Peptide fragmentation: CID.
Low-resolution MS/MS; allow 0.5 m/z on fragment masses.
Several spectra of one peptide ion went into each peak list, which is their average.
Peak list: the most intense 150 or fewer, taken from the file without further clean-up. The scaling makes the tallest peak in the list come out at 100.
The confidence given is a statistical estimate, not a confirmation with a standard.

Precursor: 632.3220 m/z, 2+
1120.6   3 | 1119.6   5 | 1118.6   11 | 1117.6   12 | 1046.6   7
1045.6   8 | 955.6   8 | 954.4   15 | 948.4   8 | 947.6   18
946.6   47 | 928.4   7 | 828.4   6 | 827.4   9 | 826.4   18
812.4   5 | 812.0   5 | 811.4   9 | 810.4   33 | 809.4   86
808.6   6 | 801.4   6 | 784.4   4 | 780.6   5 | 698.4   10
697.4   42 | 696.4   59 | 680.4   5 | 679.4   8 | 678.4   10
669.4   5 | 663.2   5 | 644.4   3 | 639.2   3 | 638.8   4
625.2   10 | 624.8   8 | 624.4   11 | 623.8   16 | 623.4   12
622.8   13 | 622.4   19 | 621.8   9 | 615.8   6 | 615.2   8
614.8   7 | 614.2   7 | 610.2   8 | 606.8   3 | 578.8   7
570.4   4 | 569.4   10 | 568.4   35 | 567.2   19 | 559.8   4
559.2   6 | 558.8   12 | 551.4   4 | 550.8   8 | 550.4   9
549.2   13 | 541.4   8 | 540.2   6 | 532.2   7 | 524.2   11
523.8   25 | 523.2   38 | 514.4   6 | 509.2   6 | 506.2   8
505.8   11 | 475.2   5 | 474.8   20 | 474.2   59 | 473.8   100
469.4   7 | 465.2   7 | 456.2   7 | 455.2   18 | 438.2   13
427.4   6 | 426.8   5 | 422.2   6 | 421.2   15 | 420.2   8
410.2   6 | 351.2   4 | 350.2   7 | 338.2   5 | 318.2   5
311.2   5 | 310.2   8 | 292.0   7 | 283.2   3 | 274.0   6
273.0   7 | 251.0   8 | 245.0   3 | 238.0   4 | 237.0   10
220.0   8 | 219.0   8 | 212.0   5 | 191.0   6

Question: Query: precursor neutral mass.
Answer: Result 1262.629 Da; calc: (m/z − 1.00728) × 2.

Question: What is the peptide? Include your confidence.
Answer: FAVHLEEQYK
Assignment confidence: 99%

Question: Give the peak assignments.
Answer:
310.2 y2
438.2 y3
567.2 y4
696.4 y5
809.4 y6
946.6 y7
473.8 y7^2
1045.6 y8
523.2 y8^2
558.8 y9^2
219.0 b2
318.2 b3
455.2 b4
568.4 b5
826.4 b7
954.4 b8
1117.6 b9
420.2 y3-H2O
421.2 y3-NH3
549.2 y4-H2O
678.4 y5-H2O
928.4 y7-H2O
422.2 y3-NH3 M+1
456.2 b4 M+1
569.4 b5 M+1
810.4 y6 M+1
827.4 b7 M+1
947.6 y7 M+1
955.6 b8 M+1